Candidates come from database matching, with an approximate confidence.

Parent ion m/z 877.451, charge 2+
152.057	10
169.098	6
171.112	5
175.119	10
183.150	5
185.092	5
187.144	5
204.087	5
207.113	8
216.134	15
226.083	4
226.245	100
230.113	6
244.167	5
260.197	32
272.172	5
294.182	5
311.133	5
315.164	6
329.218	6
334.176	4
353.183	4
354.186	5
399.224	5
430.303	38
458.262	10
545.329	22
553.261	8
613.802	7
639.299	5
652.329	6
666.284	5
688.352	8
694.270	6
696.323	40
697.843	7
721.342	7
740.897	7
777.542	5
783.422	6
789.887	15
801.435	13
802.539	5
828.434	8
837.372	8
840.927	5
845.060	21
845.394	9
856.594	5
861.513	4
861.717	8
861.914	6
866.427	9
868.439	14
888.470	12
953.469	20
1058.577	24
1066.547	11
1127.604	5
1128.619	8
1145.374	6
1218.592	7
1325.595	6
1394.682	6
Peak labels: 260.197 y2, 430.303 y4, 545.329 y5, 696.323 y6, 866.427 y8, 953.469 y9, 1066.547 y10, 216.134 b2, 329.218 b3, 458.262 b4, 688.352 b6, 801.435 b7, 888.470 b8, 1058.577 b10, 783.422 b7-H2O, 868.439 precursor-H2O++, 171.112 GI internal, 399.224 DGIL internal
Candidate: SKIETELSGIC[Trioxidation]DGILK (0.90)
Mods: trioxidation on C11
Molecular formula: C73H128N18O29S
Calculated mass: 1752.8815 Da
Bonds covered: 10 of 15
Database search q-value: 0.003

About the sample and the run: The biological source of the sample is Arabidopsis thaliana. The sample: strain: Col-0; genotype: wild type; material: root; treatment: abscisic acid (ABA); dose: 50 µM; time: 0 min; extract: phosphopeptide enrichment (HAMMOC). The digestion used trypsin. Instrument = Q Exactive; fragmentation = HCD.